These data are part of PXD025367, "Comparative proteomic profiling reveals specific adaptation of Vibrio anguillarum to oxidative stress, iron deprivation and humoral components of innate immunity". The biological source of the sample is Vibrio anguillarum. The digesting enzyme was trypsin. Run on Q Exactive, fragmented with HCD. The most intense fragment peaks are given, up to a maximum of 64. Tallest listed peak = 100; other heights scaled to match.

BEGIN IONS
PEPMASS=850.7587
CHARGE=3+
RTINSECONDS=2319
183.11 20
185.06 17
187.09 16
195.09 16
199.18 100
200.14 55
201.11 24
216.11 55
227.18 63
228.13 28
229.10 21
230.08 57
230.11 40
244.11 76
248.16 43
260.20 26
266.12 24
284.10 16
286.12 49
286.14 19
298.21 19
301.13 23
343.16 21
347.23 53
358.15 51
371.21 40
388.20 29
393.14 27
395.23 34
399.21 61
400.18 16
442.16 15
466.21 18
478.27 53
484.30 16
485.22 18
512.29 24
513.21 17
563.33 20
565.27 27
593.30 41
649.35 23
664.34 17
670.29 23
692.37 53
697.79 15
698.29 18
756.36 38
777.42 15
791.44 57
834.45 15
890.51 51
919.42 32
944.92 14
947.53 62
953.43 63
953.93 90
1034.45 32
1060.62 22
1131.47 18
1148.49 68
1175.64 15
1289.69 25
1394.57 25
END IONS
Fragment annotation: 199.18 [a2], 227.18 [b2], 260.20 [y2], 266.12 [internal-AGH], 286.14 [internal-GID], 298.21 [b3], 343.16 [internal-IDN], 347.23 [y3], 393.14 [internal-NDY], 400.18 [internal-GIDN], 442.16 [internal-DYY], 478.27 [y4], 563.33 [b6], 593.30 [y5], 692.37 [b7], 756.36 [y6], 791.44 [b8], 890.51 [b9], 919.42 [y7], 947.53 [b10], 1034.45 [y8], 1060.62 [b11], 1131.47 [y9-NH3], 1148.49 [y9], 1175.64 [b12], 1289.69 [b13]
ID: LLAAGHEVVGIDNINDYYDMSLK
Posterior probability: 99%
Modifications: none; Precursor error: +2.8 ppm; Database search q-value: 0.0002; Measured neutral mass: 2549.254 Da; Order taken from the database: A4-H6, L22-K23